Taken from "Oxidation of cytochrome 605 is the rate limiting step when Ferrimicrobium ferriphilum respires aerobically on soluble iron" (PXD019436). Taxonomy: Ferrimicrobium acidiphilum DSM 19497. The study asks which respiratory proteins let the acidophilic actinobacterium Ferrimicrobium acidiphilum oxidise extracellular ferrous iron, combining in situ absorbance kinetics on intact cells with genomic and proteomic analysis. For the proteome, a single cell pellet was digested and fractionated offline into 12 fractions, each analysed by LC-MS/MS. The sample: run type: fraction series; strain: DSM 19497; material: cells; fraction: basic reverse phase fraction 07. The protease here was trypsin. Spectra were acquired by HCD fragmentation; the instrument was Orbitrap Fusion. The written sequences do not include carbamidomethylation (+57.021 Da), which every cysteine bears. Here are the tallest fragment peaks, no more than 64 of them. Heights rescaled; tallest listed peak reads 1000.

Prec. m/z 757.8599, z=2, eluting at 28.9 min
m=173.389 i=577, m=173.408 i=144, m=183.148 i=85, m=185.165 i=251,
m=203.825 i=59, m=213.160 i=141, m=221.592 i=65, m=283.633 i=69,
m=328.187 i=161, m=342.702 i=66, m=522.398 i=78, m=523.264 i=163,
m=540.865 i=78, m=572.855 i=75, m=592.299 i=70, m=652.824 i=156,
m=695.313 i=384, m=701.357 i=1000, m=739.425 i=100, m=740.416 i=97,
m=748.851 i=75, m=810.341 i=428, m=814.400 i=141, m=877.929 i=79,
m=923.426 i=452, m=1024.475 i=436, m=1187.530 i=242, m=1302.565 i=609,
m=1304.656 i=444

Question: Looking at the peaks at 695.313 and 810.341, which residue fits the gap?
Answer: They sit 115.028 apart, and that matches aspartate (D) (residue mass 115.027).

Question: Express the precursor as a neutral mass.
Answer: 1513.705 Da [(m/z − 1.00728) × 2].

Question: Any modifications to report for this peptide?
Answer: The answer is no.

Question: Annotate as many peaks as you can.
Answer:
523.264 y4
695.313 y6 +GD
810.341 y7 +D
923.426 y8 +I
1024.475 y9 +T
1187.530 y10 +Y
1302.565 y11 +D
213.160 b2 +VI
328.187 b3 +D
592.299 b5 +YT
185.165 a2
748.851 p-H2O++

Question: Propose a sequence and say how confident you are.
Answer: VIDYTIDGDGQYR
Conf.: 0.99

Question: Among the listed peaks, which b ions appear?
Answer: b2, b3 and b5.